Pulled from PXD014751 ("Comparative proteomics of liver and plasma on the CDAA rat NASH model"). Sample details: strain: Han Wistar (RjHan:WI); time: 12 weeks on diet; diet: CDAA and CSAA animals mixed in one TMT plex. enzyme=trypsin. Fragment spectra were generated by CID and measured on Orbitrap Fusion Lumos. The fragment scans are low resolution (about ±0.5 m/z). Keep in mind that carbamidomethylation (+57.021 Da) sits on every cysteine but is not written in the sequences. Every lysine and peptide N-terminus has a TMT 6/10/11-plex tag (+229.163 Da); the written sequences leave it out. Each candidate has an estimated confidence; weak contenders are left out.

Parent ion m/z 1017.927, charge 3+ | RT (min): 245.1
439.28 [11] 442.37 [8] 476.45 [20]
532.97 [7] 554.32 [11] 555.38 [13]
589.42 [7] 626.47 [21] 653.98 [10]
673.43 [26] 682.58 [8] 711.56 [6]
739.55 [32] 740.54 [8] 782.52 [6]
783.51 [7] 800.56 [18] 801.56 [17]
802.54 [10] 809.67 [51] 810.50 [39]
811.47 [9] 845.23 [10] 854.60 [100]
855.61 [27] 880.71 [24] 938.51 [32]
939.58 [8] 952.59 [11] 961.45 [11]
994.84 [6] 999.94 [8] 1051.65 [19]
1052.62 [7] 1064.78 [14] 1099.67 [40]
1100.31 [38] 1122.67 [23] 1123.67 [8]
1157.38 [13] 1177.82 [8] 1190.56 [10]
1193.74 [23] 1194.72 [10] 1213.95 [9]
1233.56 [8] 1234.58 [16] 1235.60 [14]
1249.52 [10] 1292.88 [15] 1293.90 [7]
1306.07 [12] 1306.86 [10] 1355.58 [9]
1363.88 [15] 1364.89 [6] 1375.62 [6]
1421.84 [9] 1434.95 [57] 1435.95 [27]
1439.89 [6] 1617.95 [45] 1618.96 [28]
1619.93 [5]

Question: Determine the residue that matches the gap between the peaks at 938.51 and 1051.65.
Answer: A difference of 113.14 is observed; it matches leucine or isoleucine (L/I), residue mass 113.08.

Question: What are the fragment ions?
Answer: y6 673.43 | y7 +H 810.50 | y8 +Q 938.51 | y9 +L 1051.65 | y10 +A 1122.67 | y11 +A 1193.74 | y12++ +I 653.98 | y13 +D 1421.84 | y15 +PV 1617.95 | y15++ 809.67 | y16++ +A 845.23 | y17++ +A 880.71 | y19++ +LD 994.84 | y21++ +PL 1099.67 | y22++ +D 1157.38 | y23++ +I 1213.95 | y24++ +A 1249.52 | y25++ +L 1306.07 | y26++ +V 1355.58 | b2 +LV 442.37 | b3 +L 555.38 | b4 +A 626.47 | b5 +I 739.55 | b6 +D 854.60 | b7++ +P 476.45 | b8 +L 1064.78 | b8++ 532.97 | b9 +L 1177.82 | b9++ 589.42 | b10 +D 1292.88 | b11 +A 1363.88 | b11++ 682.58 | b12 +A 1434.95 | b21++ 1190.56 | b25++ 1375.62 | y15-H2O++ 800.56 | b5 13C 740.54 | y7 13C 811.47 | b6 13C 855.61 | y8 13C 939.58 | y9 13C 1052.62 | y10 13C 1123.67 | y11 13C 1194.72 | b10 13C 1293.90 | b11 13C 1364.89 | b12 13C 1435.95 | y15 13C 1618.96

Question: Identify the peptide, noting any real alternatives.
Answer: LVLAIDPLLDAAPVDIAALQHGSLLQR [99%]

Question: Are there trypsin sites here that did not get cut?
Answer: No site was missed.

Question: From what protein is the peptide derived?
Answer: Pyridine nucleotide-disulfide oxidoreductase domain-containing protein 2 (Pyroxd2, Q68FT3), residues 169 to 195.

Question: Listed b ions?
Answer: b2, b3, b4, b5, b6, b7, b8, b9, b10, b11, b12, b21 and b25.

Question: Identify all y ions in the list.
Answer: y6, y7, y8, y9, y10, y11, y12, y13, y15, y16, y17, y19, y21, y22, y23, y24, y25 and y26.